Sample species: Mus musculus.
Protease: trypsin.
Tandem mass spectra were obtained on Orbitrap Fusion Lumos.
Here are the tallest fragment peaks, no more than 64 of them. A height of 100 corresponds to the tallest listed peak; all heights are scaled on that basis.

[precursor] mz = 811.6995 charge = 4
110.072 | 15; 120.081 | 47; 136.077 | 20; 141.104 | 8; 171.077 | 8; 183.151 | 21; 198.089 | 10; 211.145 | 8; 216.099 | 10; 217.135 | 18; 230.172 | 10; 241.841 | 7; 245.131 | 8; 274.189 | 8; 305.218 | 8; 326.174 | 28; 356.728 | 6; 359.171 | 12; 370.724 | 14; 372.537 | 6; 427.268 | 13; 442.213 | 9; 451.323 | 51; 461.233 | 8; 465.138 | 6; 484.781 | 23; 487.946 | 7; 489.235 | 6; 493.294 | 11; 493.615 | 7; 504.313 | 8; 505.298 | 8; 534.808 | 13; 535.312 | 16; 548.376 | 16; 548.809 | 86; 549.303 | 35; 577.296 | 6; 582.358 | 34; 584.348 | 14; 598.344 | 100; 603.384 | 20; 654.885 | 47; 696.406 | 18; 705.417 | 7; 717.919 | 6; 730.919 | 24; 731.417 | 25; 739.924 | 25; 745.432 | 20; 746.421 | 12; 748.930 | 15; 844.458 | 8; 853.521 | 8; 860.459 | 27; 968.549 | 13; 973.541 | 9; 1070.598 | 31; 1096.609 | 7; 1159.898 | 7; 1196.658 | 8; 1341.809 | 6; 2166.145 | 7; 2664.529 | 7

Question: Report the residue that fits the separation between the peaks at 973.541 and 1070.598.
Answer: Gap of 97.057 observed, consistent with residue mass 97.053 for proline (P).

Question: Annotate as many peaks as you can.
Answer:
451.323	y1
582.358	y2
745.432	y3
860.459	y4
973.541	y5
1070.598	y6
504.313	b2
603.384	b3
370.724	b4(2+)
853.521	b5
427.268	b5(2+)
968.549	b6
484.781	b6(2+)
1096.609	b7
548.809	b7(2+)
598.344	b8(2+)
654.885	b9(2+)
705.417	b10(2+)
748.930	b11(2+)
696.406	b10-18(2+)
739.924	b11-18(2+)
183.151	int(PL-28)
198.089	int(NT-18)
211.145	int(PL)
216.099	int(NT)
217.135	int(PF-28)
245.131	int(PF)
326.174	int(PLD)
359.171	int(PFN)
489.235	int(PLDY)
110.072	immonium H
120.081	immonium F
136.077	immonium Y
305.218	intact tag

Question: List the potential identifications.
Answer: (tmtpro)-AQVHLDQVITSPFNTAFPLDYMK(tmtpro)
Estimated confidence: good

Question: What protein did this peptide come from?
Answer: Ankyrin-2 (Ank2, Q8C8R3), residues 2125 to 2147.

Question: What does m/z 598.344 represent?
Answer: Assignment for m/z 598.344: b8(2+), i.e. the first 8 residues (AQVHLDQV), charge 2+.